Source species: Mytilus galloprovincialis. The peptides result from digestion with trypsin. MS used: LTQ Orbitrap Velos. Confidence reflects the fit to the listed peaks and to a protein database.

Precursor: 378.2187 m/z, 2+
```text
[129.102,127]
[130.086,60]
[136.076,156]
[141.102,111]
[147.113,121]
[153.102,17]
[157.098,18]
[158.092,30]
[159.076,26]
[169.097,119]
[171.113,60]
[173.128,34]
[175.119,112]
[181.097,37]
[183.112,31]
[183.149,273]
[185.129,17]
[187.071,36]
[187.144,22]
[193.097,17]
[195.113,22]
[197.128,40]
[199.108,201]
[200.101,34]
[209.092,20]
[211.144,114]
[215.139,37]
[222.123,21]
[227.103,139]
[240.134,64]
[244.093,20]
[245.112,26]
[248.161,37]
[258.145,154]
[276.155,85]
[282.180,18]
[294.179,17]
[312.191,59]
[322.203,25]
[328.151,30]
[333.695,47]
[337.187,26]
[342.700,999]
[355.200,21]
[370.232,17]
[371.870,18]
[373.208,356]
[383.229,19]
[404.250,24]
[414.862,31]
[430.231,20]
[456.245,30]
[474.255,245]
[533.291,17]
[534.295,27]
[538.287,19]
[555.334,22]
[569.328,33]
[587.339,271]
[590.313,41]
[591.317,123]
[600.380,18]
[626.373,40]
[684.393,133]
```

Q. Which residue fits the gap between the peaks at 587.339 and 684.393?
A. Subtraction gives 97.054, which matches the residue mass of proline (P) (97.053).

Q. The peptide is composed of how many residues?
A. A total of 7 residues.

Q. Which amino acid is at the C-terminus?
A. K, that is, lysine.

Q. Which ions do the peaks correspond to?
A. 129.102: y1-H2O+ | 130.086: y1-NH3+ | 141.102: a2+ | 147.113: y1+ | 169.097: b2+ | 171.113: int TP-CO | 181.097: int TP-H2O | 183.149: int PI-CO | 187.144: int IT-CO | 197.128: int IT-H2O | 199.108: int TP | 209.092: int PE-H2O | 211.144: int PI | 215.139: int IT | 227.103: int PE | 258.145: y2-H2O+ | 276.155: y2+ | 282.180: b3+ | 294.179: int PIT-H2O | 312.191: int PIT | 328.151: int TPE | 333.695: y6-H2O++ | 342.700: y6++ | 355.200: y3-H2O+ | 373.208: y3+ | 383.229: b4+ | 456.245: y4-H2O+ | 474.255: y4+ | 538.287: int PITPE | 569.328: y5-H2O+ | 587.339: y5+ | 591.317: b6-H2O+ | 684.393: y6+

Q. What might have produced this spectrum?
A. APITPEK (prob. 99%)

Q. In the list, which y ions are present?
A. y1, y2, y3, y4, y5 and y6.

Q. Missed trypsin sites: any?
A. Missed cleavages: none.